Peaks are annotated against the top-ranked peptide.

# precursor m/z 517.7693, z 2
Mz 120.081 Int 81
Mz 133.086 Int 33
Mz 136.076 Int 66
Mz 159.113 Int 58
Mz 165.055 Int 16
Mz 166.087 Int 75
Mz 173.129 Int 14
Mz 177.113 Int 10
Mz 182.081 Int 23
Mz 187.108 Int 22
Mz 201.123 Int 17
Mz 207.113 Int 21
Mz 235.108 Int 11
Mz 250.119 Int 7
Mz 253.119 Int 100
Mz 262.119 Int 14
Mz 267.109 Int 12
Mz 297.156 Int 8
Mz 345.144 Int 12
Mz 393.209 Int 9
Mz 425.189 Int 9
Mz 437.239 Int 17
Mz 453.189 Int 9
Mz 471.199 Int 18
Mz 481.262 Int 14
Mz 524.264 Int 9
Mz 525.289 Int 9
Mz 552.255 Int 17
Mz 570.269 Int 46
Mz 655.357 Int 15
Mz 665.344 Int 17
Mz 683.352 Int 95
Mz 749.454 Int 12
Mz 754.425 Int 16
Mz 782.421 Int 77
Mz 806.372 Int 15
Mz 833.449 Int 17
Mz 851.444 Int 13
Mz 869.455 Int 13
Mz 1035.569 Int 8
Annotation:
166.087  y1
253.119  y2
267.109  b2
471.199  b4
570.269  b5
683.352  b6
782.421  b7
869.455  b8
235.108  y2-H2O
453.189  b4-H2O
552.255  b5-H2O
665.344  b6-H2O
851.444  b8-H2O
655.357  a6
754.425  a7
159.113  internal VS-CO
187.108  internal VS
120.081  immonium F
Matches:
1. EHGFVLVSF: probable
PTMs: none | Monoisotopic mass: 1033.5233 Da | Explained intensity: 66% | Cleavages seen: 6 of 8 | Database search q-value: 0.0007 | From protein: 2-hydroxyacylsphingosine 1-beta-galactosyltransferase (UGT8, Q16880) | Species: Homo sapiens | Residues the ladder does not order: E1-H2, G3-F4

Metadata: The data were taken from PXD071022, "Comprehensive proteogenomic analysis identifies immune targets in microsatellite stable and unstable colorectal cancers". The specimen is from Homo sapiens. Experimental condition: material: primary tumor tissue (colon); clinical group: colorectal adenocarcinoma; extract: HLA class I peptides (W6/32 immunoprecipitation). The peptides were analyzed without enzymatic digestion. Acquisition instrument: Orbitrap Ascend.